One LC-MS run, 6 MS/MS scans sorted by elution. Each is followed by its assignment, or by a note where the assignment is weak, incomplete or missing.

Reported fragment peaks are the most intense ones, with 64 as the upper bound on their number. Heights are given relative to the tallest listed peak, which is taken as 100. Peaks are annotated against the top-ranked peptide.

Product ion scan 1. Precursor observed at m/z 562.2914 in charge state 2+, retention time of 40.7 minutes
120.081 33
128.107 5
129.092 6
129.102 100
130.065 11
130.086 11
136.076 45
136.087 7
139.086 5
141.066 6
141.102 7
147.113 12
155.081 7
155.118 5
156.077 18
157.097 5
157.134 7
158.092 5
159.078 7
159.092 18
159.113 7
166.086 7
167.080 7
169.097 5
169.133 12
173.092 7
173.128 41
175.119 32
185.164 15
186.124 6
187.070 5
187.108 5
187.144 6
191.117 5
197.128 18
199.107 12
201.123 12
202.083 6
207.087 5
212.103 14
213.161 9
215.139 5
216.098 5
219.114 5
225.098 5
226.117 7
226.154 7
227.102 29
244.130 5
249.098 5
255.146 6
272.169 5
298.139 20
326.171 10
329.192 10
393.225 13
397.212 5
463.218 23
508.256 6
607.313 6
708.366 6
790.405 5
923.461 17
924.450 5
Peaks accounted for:
y1 +R 175.12
y3 +AF 393.23
y4 +D 508.26
y5 +V 607.31
y6 +T 708.37
y8 +SQ 923.46
b2 +TV 201.12
y1-NH3 158.09
a2 173.13
imm F 120.08
Candidate sequences:
1. TVSQTVDAFR [high, 99%]
Matched intensity: 22%; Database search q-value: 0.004; Termini: one end was not made by the enzyme

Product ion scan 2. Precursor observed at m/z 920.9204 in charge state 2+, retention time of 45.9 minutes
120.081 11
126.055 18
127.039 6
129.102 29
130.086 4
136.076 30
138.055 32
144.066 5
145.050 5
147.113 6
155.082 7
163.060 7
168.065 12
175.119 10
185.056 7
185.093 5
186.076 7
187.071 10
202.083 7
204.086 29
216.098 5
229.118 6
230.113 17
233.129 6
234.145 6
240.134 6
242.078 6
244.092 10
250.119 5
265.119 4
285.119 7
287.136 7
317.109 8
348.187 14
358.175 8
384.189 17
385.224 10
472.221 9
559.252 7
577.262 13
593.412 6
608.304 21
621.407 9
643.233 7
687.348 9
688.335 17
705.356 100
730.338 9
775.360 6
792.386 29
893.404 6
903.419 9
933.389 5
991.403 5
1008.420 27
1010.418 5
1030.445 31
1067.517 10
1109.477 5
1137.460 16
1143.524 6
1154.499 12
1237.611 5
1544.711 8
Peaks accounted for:
y1 +K 147.11
y2 +S 234.15
y3 +N 348.19
y5 +PY 608.30
y6 +P 705.36
y7 +S 792.39
y9 +FQ 1067.52
y11 +GL 1237.61
b4 317.11
y1-H2O 129.10
y1-NH3 130.09
y6-H2O 687.35
y6-NH3 688.34
y7-NH3 775.36
y8-NH3 903.42
b2-H2O 185.06
b3-H2O 242.08
b8-H2O 643.23
internal-SGG 202.08
internal-GTG 216.10
internal-GGE 244.09
internal-PPY 358.18
internal-PPYN 472.22
internal-PPYNS 559.25
imm F 120.08
imm Y 136.08
Candidate sequences:
1. DSGGEGTGLFQSPPYNSK [high, 99%]
Matched intensity: 49%; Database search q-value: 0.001; Termini: one end was not made by the enzyme

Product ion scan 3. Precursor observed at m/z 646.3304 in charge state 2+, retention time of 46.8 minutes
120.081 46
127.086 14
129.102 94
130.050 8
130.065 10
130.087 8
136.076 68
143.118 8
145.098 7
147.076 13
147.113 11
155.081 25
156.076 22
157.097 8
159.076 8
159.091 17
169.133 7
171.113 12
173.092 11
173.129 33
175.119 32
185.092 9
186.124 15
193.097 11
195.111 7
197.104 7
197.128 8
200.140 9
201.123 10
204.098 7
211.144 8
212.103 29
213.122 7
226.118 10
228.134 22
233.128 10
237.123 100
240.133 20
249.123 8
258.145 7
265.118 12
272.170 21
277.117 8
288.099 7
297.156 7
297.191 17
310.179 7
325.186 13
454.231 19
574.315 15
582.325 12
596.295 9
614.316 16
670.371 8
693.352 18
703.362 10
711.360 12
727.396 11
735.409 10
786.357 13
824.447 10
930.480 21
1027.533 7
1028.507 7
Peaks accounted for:
y2 +GA 147.08
y3 +G 204.10
y6 +KEL 574.32
y7 +E 703.36
y10 +GGL 930.48
y11 +P 1027.53
b2 +TY 265.12
a2 237.12
internal-PGG 212.10
internal-GGL 228.13
internal-PGGL 325.19
internal-PGGLE 454.23
internal-PGGLEK 582.33
imm Y 136.08
Candidate sequences:
1. TYPGGLEKELGGA [medium, 70%]

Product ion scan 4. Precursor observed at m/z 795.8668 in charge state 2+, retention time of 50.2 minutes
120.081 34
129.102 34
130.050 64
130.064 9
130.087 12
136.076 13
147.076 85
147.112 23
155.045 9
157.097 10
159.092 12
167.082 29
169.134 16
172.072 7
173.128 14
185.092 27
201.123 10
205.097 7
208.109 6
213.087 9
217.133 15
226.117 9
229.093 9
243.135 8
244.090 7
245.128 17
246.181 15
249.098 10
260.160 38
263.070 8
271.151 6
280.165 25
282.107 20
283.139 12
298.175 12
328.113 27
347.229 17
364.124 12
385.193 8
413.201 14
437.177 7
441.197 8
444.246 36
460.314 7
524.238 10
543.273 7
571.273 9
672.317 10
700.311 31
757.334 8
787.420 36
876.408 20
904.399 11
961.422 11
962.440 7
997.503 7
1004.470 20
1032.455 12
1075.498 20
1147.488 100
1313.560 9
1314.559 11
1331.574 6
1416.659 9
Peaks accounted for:
y1 +Q 147.08
y2 +L 260.16
y4 +PS 444.25
b3 +GGR 271.15
b4 +N 385.19
b5 +W 571.27
b6 +E 700.31
b7 +G 757.33
b8 +F 904.40
b9 +G 961.42
b10 +A 1032.46
b11 +D 1147.49
b13 +PS 1331.57
y1-NH3 130.05
y2-NH3 243.14
b13-H2O 1313.56
b13-NH3 1314.56
a6 672.32
a8 876.41
a10 1004.47
internal-PS-CO 157.10
internal-PS-H2O 167.08
internal-SL-CO 173.13
internal-PS 185.09
internal-SL 201.12
internal-GF 205.10
internal-DP 213.09
internal-GAD 244.09
internal-PSL-H2O 280.17
internal-PSL 298.18
internal-DPSL 413.20
imm F 120.08
imm W 159.09
Candidate sequences:
1. GGRNWEGFGADPSLQ [high, 99%]
Matched intensity: 63%; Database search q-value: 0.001; Termini: one end was not made by the enzyme

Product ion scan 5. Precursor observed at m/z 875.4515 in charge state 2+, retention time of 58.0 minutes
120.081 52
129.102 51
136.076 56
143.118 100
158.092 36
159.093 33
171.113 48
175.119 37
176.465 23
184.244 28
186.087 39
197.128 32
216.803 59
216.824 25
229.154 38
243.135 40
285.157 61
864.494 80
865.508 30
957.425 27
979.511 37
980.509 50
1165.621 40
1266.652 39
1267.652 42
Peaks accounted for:
y1 +R 175.12
y7 864.49
y8 +D 979.51
y10 +TW 1266.65
b2 +GI 171.11
b3 +N 285.16
y1-NH3 158.09
a2 143.12
internal-NA 186.09
imm Y 136.08
imm W 159.09
y10 isotope 1267.65
Candidate sequences:
1. GINAGATWDTQLLYAR [fairly high, 90%]
Matched intensity: 55%; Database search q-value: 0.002; Termini: one end was not made by the enzyme

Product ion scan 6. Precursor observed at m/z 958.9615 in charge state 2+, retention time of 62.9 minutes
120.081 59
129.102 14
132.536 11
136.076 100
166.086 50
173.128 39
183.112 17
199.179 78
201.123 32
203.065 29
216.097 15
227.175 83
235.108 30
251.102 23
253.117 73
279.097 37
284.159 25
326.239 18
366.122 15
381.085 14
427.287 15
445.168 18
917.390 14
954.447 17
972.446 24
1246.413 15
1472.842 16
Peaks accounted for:
y1 +F 166.09
y2 +S 253.12
b2 +II 227.18
b3 +V 326.24
b4 +T 427.29
b10 972.45
y2-H2O 235.11
b10-H2O 954.45
a2 199.18
internal-VT-CO 173.13
internal-VT-H2O 183.11
internal-VT 201.12
internal-DS 203.07
internal-TGG 216.10
internal-YD-CO 251.10
internal-YD 279.10
imm F 120.08
imm Y 136.08
Candidate sequences:
1. IIVTGGNDDSITSIYDSF [fairly high, 90%]
Matched intensity: 84%; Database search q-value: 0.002; Termini: one end was not made by the enzyme

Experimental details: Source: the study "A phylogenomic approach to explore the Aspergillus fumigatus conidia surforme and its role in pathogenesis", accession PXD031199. Sample details: material: conidial surface peptides (trypsin shaving); medium: potato dextrose agar. The digest was prepared with trypsin. Instrument | Q Exactive HF.